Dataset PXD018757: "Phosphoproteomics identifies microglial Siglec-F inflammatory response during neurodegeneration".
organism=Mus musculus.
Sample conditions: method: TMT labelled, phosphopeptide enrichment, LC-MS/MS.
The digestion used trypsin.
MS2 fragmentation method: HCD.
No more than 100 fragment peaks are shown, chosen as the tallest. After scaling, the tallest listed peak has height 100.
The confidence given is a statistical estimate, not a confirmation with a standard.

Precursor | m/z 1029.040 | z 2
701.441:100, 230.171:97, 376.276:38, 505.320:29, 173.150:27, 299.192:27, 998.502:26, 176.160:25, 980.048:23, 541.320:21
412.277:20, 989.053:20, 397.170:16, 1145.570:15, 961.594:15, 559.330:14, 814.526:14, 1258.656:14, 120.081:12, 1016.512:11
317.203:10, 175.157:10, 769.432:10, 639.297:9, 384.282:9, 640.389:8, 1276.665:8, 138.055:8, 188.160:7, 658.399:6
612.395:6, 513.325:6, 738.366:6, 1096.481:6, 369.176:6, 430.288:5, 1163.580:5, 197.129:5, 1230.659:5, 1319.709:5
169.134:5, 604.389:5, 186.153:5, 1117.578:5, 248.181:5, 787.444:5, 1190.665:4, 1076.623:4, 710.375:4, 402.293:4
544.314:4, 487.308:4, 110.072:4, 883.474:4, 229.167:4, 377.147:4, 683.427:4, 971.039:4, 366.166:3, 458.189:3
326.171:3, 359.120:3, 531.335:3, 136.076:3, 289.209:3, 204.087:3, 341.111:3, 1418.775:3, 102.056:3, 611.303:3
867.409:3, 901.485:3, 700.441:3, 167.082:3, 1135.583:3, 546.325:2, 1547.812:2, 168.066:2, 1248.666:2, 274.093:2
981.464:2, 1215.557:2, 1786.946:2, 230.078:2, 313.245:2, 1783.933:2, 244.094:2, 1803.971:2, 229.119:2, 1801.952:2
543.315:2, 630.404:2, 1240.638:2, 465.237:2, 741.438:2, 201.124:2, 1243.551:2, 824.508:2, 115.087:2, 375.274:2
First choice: [+229.1629]-S[+79.9663]IEVENDFLPVEK[+229.1629] (99%)
Matched intensity: 64% | Bond coverage: 12 of 12 | Source protein: SH3 domain-containing kinase-binding protein 1 (Sh3kbp1, Q8R550) | Residues: 274-286 | Organism: Mus musculus | Order not shown by the fragments: none
Explained peaks: 701.441 = y_4 | 230.171 = whole tag | 376.276 = y_1 | 505.320 = y_2 | 998.502 = b_7-H3PO4 | 980.048 = parent-H3PO4 2+ | 541.320 = b_3-H3PO4 | 412.277 = b_2-H3PO4 | 397.170 = b_1 | 1145.570 = b_8-H3PO4 | 961.594 = y_6 | 814.526 = y_5 | 1258.656 = b_9-H3PO4 | 120.081 = imm(F) | 769.432 = b_5-H3PO4 | 639.297 = b_3 | 640.389 = b_4-H3PO4 | 738.366 = b_4 | 1096.481 = b_7 | 369.176 = a_1 | 197.129 = internal PV | 1319.709 = y_9 | 169.134 = internal PV-CO | 604.389 = y_3 | 1190.665 = y_8 | 1076.623 = y_7 | 710.375 = a_4 | 487.308 = y_2-H2O | 883.474 = b_6-H3PO4 | 377.147 = internal NDF | 683.427 = y_4-H2O | 458.189 = internal VEND | 326.171 = internal PVE | 359.120 = internal END | 341.111 = internal END-H2O | 1418.775 = y_10 | 102.056 = imm(E) | 611.303 = a_3 | 867.409 = b_5 | 1547.812 = y_11 | 1215.557 = a_8 | 230.078 = internal ND | 244.094 = internal EN | 229.119 = internal EV | 201.124 = internal EV-CO | 1243.551 = b_8